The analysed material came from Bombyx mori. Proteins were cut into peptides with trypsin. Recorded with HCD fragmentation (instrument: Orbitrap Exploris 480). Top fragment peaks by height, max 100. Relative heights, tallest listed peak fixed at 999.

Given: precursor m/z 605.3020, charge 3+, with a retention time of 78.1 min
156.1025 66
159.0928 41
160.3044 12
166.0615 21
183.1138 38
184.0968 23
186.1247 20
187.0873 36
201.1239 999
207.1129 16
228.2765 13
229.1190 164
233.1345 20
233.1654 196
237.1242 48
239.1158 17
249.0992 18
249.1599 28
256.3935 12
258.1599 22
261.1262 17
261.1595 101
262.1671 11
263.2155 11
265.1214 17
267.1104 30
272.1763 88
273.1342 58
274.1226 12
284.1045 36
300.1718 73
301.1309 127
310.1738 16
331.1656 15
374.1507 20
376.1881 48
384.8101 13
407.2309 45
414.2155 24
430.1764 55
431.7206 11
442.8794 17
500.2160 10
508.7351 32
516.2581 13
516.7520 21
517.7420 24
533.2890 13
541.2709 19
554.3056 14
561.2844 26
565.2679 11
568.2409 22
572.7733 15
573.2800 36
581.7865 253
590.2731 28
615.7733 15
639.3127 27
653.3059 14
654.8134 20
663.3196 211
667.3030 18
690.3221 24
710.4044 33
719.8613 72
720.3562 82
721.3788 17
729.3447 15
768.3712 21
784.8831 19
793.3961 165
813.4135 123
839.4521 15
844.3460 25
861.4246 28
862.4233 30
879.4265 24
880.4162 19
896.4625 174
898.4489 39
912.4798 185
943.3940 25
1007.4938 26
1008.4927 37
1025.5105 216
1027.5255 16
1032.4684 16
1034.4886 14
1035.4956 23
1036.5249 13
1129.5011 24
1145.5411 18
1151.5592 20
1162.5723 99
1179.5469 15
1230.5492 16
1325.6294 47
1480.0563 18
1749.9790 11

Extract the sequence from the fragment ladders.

The 3+ precursor ion, m/z 605.3020, has neutral mass 1812.884 Da.

y ladder, starting at 19.018 for water plus a proton, read from the C-terminus:
y2 310.1738: +291.1560 = a gap that fits K + Y (order open)
y3 407.2309: +97.0571 = P
y4 554.3056: +147.0747 = F
y5 710.4044: +156.0988 = R
y6 839.4521: +129.0477 = E
y7 896.4625: +57.0104 = G
y8 1025.5105: +129.0480 = E
y9 1162.5723: +137.0618 = H
y10 1325.6294: +163.0571 = Y
The gap from the last y ion to the whole peptide (MH+) is 488.26, which corresponds to an unresolved gap

b series (read from the N-terminus; start 1.007, a proton):
b2 229.1190: +228.1117 = a gap that fits D + L/I, or E + V, or M + P (order open)
b3 376.1881: +147.0691 = F

Joining the ladders at b 376.1881 and y 1325.6294: 113.08 = L/I

Sequence with mass gaps: <228.1117>FLYHEGERFP<291.1560>. L is written for L/I.

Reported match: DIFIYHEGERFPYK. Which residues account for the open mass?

DI accounts for the 228.1117 gap (calc. 228.111).
YK accounts for the 291.1560 gap (calc. 291.158).
The whole peptide comes to 1812.884 Da, against 1812.884 measured.

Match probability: 99%
Labelled peaks: 201.1239 = a2, 581.7865 = y9^2+, 1025.5105 = y8, 663.3196 = y10^2+, 233.1654 = internal IF-CO, 896.4625 = y7, 793.3961 = y12^2+, 229.1190 = b2, 301.1309 = internal YH, 261.1595 = internal IF, 1162.5723 = y9, 720.3562 = y11^2+ iso1, 719.8613 = y11^2+, 273.1342 = internal YH-CO, 430.1764 = internal YHE, 376.1881 = b3, 1325.6294 = y10, 407.2309 = y3, 1008.4927 = y8-NH3, 573.2800 = y9-NH3^2+, 710.4044 = y5, 267.1104 = internal HE, 1007.4938 = y8-H2O, 561.2844 = internal FIYH, 414.2155 = internal IYH, 654.8134 = y10-NH3^2+, 784.8831 = y12-NH3^2+, 249.0992 = internal HE-H2O, 1145.5411 = y9-NH3, 261.1262 = internal PY, 239.1158 = internal HE-CO, 310.1738 = y2, 839.4521 = y6, 554.3056 = y4